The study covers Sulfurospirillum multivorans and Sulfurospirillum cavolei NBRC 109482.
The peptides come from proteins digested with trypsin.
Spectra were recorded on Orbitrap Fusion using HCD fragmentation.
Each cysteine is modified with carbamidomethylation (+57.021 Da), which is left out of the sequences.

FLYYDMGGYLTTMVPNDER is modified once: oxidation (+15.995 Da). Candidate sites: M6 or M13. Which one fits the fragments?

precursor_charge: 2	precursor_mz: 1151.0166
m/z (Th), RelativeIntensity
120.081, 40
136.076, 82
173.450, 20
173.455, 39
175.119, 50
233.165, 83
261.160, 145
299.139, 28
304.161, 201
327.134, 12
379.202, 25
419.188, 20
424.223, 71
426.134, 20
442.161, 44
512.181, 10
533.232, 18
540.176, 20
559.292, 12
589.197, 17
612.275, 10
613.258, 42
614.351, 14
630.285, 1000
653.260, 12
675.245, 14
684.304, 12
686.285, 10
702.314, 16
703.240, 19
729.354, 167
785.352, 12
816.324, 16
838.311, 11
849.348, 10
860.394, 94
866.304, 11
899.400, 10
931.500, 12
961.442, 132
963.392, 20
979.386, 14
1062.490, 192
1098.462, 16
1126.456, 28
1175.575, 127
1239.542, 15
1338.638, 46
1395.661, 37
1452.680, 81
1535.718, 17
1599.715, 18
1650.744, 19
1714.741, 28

M6 accounts for y8 at 961.442, y9 at 1062.490 and y10 at 1175.575, which M13 cannot do. Result: site M6, FLYYDM[Oxidation]GGYLTTMVPNDER.

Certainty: 99%
Ion assignments: 120.081 -> imm F, 136.076 -> imm Y, 175.119 -> y1, 233.165 -> a2, 261.160 -> b2, 299.139 -> YY-CO internal, 304.161 -> y2, 327.134 -> YY internal, 419.188 -> y3, 424.223 -> b3, 426.134 -> YDM[Oxidation] internal, 442.161 -> YYD internal, 533.232 -> y4, 589.197 -> YYDM[Oxidation] internal, 612.275 -> y5-H2O, 613.258 -> y5-NH3, 630.285 -> y5, 684.304 -> b5-H2O, 702.314 -> b5, 729.354 -> y6, 785.352 -> b6-CH4SO, 849.348 -> b6, 860.394 -> y7, 899.400 -> b8-CH4SO, 961.442 -> y8, 963.392 -> b8, 1062.490 -> y9, 1098.462 -> a9, 1126.456 -> b9, 1175.575 -> y10, 1239.542 -> b10, 1338.638 -> y11, 1395.661 -> y12, 1452.680 -> y13, 1535.718 -> y14-CH4SO, 1599.715 -> y14, 1650.744 -> y15-CH4SO, 1714.741 -> y15